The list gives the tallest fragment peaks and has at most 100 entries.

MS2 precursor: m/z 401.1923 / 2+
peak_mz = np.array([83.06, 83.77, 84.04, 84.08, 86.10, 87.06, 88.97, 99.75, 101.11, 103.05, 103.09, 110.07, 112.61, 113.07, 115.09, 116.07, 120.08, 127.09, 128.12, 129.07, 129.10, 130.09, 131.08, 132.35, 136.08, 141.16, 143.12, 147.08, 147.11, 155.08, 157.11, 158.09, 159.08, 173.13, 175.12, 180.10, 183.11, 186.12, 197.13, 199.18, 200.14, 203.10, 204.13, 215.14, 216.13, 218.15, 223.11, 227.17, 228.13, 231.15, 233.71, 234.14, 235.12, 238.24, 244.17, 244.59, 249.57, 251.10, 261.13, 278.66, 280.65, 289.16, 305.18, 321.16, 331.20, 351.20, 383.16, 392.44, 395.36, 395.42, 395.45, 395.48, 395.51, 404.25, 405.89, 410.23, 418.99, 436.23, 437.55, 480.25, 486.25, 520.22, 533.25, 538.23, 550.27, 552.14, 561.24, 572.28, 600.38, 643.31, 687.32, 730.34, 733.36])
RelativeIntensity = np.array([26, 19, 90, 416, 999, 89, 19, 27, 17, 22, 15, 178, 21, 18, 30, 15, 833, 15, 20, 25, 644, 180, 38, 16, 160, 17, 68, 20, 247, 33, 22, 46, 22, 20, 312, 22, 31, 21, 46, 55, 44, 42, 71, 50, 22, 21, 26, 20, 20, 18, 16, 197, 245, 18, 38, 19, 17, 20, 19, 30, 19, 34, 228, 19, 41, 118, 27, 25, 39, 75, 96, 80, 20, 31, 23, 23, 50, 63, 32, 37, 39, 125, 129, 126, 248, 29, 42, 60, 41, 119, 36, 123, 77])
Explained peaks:
  120.08 immonium F
  129.10 y1-H2O
  84.08 immonium K-NH3
  147.11 y1
  130.09 y1-NH3
  136.08 immonium Y
  730.34 y6
  643.31 y5
  351.20 y3
  84.04 immonium E-H2O
  204.13 y2
  131.08 a2
  480.25 y4
  159.08 b2
  186.12 y2-H2O
  101.11 immonium K
What it could be:
1. ASYEFGK (99%)
Molecular formula: C37H52N8O12
Mass error: -0.5 ppm
Intensity explained: 39%
Bond coverage: 6 of 6
From protein: non-specific serine/threonine protein kinase (G4LW63)
Precursor neutral mass: 800.370 Da
Order taken from the database: none

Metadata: Sample organism: Schistosoma mansoni. Recorded for this sample: material: esophageal fragment of adult worm; time: adult, 45 days after mouse infection. The enzyme used for digestion was trypsin. Acquisition instrument: Q Exactive HF.